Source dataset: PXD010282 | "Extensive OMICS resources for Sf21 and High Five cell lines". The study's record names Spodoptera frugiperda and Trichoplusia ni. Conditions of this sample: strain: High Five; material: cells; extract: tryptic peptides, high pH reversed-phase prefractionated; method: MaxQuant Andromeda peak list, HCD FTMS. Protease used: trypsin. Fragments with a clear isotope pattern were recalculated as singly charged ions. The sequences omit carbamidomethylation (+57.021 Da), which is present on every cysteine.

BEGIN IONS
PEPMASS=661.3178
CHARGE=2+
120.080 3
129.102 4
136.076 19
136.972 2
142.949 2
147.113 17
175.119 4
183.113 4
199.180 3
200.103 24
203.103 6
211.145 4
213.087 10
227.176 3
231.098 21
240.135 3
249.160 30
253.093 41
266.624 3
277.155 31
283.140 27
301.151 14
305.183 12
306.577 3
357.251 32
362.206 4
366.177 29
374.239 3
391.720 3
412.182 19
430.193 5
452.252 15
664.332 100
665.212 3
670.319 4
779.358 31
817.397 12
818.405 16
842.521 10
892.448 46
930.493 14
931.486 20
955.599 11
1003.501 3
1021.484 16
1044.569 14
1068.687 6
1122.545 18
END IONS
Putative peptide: (carb)-GVTEIDPDFGTK
Match probability: 0.85
Alternative assignments: other (0.15)
Elemental formula: C57H88N14O22
Theoretical neutral mass: 1320.6198 Da
Precursor mass error: +1.0 ppm
Intensity explained: 51%
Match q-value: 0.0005
Observed mass: 1320.621 Da
Explained peaks: 120.08 imm(F), 129.10 y1-H2O, 147.11 y1, 200.10 b2, 203.10 TE-CO internal, 213.09 DP internal, 231.10 TE internal, 283.14 b3-H2O, 301.15 b3, 305.18 y3, 412.18 b4-H2O, 430.19 b4, 452.25 y4, 664.33 y6, 779.36 y7, 892.45 y8, 1021.48 y9